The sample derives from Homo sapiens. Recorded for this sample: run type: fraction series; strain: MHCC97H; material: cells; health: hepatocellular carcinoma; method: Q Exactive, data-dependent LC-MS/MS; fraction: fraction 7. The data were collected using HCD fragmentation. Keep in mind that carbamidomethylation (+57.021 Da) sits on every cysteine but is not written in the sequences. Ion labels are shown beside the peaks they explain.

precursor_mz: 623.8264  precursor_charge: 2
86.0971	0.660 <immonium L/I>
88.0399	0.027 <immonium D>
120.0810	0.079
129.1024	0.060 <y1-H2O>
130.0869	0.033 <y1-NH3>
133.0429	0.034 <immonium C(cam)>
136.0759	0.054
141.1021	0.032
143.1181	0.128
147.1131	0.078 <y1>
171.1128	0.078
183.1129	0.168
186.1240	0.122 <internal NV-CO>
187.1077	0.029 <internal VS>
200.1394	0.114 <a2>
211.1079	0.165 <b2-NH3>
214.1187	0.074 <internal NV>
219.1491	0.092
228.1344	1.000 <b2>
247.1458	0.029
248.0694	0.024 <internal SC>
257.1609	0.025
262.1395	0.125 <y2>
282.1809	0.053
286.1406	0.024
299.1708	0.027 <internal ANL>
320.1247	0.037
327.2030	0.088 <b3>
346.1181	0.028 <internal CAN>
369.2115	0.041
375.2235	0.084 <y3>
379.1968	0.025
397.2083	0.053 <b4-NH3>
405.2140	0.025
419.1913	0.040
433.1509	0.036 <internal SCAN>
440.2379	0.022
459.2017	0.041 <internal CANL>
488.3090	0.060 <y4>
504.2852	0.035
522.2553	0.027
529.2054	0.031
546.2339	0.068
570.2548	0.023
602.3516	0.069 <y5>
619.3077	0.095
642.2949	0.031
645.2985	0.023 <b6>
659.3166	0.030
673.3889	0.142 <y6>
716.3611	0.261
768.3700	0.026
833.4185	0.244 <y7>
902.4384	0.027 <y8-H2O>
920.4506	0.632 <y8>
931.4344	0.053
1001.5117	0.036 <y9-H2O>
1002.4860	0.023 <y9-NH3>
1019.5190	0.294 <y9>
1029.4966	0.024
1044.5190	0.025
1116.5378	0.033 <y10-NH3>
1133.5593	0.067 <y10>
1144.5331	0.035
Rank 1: LNVSCANLLDK (99%)
Mods: only the fixed ones; Chemical formula: C52H91N15O18S; Protein: Copine-3 (CPNE3, O75131); Position in protein: 11-21; Species: Homo sapiens; Observed mass: 1245.638 Da; Residues the ladder does not order: none